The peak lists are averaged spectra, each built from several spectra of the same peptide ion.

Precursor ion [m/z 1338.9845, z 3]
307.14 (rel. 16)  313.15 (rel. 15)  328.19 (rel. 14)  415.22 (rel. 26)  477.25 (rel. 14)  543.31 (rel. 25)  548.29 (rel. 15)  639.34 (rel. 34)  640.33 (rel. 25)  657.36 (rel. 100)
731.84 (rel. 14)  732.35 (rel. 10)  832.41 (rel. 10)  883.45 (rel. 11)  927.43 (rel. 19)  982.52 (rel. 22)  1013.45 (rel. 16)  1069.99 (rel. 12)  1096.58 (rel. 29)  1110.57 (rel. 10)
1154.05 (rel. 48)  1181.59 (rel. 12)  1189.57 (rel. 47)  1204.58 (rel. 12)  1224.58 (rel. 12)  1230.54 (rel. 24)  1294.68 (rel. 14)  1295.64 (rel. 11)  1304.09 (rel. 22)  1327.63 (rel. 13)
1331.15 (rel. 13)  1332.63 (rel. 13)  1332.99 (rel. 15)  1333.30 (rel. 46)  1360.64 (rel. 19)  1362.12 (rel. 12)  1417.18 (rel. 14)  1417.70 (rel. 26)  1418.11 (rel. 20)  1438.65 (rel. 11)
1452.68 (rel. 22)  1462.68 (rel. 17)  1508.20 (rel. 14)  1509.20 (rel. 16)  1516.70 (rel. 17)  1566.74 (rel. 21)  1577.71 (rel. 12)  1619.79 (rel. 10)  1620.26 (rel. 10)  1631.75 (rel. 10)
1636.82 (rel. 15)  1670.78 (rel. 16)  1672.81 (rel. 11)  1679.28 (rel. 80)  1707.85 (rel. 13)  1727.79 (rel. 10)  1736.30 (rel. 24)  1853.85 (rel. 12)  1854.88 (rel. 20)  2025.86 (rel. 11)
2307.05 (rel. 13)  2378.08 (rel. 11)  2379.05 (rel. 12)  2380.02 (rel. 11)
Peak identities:
  307.14 y2
  477.25 y4
  548.29 y5
  832.41 y7
  1204.58 y10
  1462.68 y12
  731.84 y12^2
  1577.71 y13
  1853.85 y15
  927.43 y15^2
  2025.86 y17
  1013.45 y17^2
  1069.99 y18^2
  2307.05 y20
  1154.05 y20^2
  2378.08 y21
  1189.57 y21^2
  1417.70 y25^2
  1566.74 y28^2
  328.19 b3
  415.22 b4
  543.31 b5
  657.36 b6
  883.45 b8
  982.52 b9
  1110.57 b10
  1181.59 b11
  1294.68 b12
  1854.88 b34^2
  1672.81 y14-H2O
  1508.20 y27-H2O^2
  1670.78 y30-H2O^2
  1727.79 y31-H2O^2
  639.34 b6-H2O
  640.33 b6-NH3
  1619.79 b15-H2O
  1332.63 b25-H2O^2
  1332.99 precursor-H2O^3
  1333.30 precursor-NH3^3
  732.35 y12^2 isotope
  2379.05 y21 isotope
  2380.02 y21 2nd isotope
Peptide matches: {"VLDSKNPEVQALLN(+0.98)DAPALGDYLDEESREHFAGLC(+57.02)K": "near certain, 99%"}
Modifications: deamidation on N14 and carbamidomethylation on C35
Elemental formula: C174H272N46O61S
Calculated monoisotopic mass: 4013.9317 Da
Bonds covered: 21 of 35
Protein: Histidine--tRNA ligase (hisS, P60906)
Position in protein: 207-242

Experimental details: Origin (species): Escherichia coli. Note that fragmentation was by HCD.